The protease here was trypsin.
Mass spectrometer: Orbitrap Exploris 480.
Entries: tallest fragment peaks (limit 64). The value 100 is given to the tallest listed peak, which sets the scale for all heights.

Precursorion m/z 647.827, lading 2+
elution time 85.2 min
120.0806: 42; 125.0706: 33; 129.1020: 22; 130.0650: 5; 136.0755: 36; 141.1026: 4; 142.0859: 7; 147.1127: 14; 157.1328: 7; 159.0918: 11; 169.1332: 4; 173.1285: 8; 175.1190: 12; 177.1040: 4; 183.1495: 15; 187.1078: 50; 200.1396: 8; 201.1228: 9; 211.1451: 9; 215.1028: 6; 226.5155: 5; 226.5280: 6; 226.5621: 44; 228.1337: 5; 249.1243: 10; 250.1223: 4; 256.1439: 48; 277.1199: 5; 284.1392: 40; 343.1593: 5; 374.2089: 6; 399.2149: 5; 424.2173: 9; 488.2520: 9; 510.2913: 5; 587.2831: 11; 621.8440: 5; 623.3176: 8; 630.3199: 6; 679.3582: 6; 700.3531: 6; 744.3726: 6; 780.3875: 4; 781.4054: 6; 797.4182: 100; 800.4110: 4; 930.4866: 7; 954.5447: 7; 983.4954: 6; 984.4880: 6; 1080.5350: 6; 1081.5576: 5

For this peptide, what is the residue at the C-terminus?
Residue: lysine (K).

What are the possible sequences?
DVPWPLYNYK, 99%

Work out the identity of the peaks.
147.1127,y1
424.2173,y3
587.2831,y4
797.4182,y6
399.2149,y6^2+
983.4954,y7
1080.5350,y8
215.1028,b2
129.1020,y1-H2O
780.3875,y6-NH3
187.1078,a2
374.2089,int. PLY
488.2520,int. PLYN
136.0755,immonium Y
159.0918,immonium W

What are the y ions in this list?
y1, y3, y4, y6, y7 and y8.

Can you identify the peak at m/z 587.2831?
m/z: 587.2831 | Ion: y4 | Description: the last 4 residues (YNYK), charge 1+